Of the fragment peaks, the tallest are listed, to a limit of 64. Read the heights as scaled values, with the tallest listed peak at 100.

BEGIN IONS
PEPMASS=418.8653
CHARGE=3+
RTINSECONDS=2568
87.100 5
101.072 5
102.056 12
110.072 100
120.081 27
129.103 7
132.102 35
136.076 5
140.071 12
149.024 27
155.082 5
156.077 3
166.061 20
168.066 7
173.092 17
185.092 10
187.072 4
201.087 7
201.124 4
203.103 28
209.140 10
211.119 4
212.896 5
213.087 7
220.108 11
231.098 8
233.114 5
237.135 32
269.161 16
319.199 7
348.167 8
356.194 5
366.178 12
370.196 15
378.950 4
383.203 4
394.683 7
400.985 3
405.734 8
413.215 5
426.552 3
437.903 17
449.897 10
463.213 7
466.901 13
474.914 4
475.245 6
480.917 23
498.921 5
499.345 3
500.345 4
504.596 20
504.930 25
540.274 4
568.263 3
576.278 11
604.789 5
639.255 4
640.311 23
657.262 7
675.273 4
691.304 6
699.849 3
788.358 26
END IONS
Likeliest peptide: TEVHPDYGSHI, 0.99
Monoisotopic mass: 1253.5677 Da; Mass error: +5.1 ppm; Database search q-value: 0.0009; Protein's organism: Homo sapiens
What each peak is:
110.072,immonium H
132.102,y1
203.103,a2
788.358,y7
269.161,y2
102.056,immonium E
366.178,internal-EVH
576.278,y5
348.167,internal-EVH-18
231.098,b2
657.262,internal-PDYGSH
394.683,y7(2+)
463.213,y8(2+)
213.087,b2-18
691.304,y6
136.076,immonium Y
413.215,y4
356.194,y3
568.263,y10-18(2+)

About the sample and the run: The sample analysed here came from Homo sapiens. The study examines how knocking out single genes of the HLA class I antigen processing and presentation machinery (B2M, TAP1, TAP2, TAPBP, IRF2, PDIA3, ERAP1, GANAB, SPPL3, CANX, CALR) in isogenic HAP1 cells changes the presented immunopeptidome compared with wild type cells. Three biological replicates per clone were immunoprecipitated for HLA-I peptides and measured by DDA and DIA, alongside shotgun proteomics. Protease: none. Fragmentation: HCD; instrument: Q Exactive HF.